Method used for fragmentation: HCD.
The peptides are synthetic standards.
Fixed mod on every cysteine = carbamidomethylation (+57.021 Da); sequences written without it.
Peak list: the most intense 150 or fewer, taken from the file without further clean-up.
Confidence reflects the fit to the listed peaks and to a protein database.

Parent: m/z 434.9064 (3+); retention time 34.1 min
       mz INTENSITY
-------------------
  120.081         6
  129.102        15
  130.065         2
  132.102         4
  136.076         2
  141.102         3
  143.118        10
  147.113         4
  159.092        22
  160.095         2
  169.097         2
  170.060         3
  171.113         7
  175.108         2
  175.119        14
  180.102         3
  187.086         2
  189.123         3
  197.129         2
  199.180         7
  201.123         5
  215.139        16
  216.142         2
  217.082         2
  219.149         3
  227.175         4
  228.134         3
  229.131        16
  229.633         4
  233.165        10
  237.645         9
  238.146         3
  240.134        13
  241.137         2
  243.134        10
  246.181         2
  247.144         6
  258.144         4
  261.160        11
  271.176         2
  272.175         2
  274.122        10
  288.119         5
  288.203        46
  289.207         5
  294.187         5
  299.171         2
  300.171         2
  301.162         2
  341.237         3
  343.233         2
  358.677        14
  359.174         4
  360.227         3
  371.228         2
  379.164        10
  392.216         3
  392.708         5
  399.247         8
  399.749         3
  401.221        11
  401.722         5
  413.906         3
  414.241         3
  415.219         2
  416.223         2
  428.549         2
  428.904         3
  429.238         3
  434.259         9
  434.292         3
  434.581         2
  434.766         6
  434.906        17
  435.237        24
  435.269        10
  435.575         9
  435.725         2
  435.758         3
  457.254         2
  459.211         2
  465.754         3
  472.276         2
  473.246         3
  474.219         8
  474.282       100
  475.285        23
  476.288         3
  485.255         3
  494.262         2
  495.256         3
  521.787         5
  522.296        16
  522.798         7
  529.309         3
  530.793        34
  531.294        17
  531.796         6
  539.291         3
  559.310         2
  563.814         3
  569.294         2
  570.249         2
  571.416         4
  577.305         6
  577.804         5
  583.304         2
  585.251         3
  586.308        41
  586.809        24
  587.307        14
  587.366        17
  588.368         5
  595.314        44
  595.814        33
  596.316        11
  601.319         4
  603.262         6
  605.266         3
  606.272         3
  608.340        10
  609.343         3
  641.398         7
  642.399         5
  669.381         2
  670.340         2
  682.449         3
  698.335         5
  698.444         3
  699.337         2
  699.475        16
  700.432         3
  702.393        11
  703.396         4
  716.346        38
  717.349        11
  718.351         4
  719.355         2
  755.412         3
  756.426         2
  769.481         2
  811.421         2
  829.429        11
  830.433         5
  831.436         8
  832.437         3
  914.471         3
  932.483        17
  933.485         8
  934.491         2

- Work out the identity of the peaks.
  474.282 y(3), 288.203 y(2), 595.314 y(9)++, 586.308 y(9)-H2O++, 716.346 b(6), 530.793 y(8)++, 595.814 y(9)++ 13C, 586.809 y(9)-H2O++ 13C, 435.237 parent+++ 13C, 475.285 y(3) 13C, 159.092 immonium W, 434.906 parent+++, 587.366 y(4), 932.483 y(7), 531.294 y(8)++ 13C, 229.131 y(3)-NH3++, 215.139 a(2), 175.119 y(1), 358.677 b(6)++, 587.307 y(9)-H2O++ 13C2, 240.134 EK-H2O internal, 717.349 b(6) 13C, 596.316 y(9)++ 13C2, 702.393 y(5), 829.429 b(7), 243.134 b(2), 435.575 parent+++ 13C2, 237.645 y(3)++, 933.485 y(7) 13C, 474.219 KTED internal, 831.436 y(6), 531.796 y(8)++ 13C2, 698.335 b(6)-H2O, 588.368 y(4) 13C, 294.187 y(4)++, 830.433 b(7) 13C, 521.787 y(8)-H2O++, 289.207 y(2) 13C, 718.351 b(6) 13C2, 601.319 b(5), 703.396 y(5) 13C, 229.633 y(3)-NH3++ 13C, 258.144 EK internal, 428.904 parent-H2O+++, 476.288 y(3) 13C2, 914.471 y(7)-H2O, 238.146 y(3)++ 13C, 429.238 parent-H2O+++ 13C, 832.437 y(6) 13C, 811.421 b(7)-H2O, 415.219 b(7)++, 719.355 b(6) 13C3, 934.491 y(7) 13C2, 300.171 LW internal, 371.228 b(3), 272.175 LW-CO internal, 301.162 b(5)++, 271.176 y(2)-NH3, 459.211 TEDL internal, 583.304 b(5)-H2O, 160.095 immonium W 13C, 457.254 y(3)-NH3, 699.337 b(6)-H2O 13C, 343.233 a(3), 472.276 b(4), 216.142 a(2) 13C, 241.137 EK-H2O internal 13C

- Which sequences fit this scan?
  {"LEKTEDLWLR": "near certain"}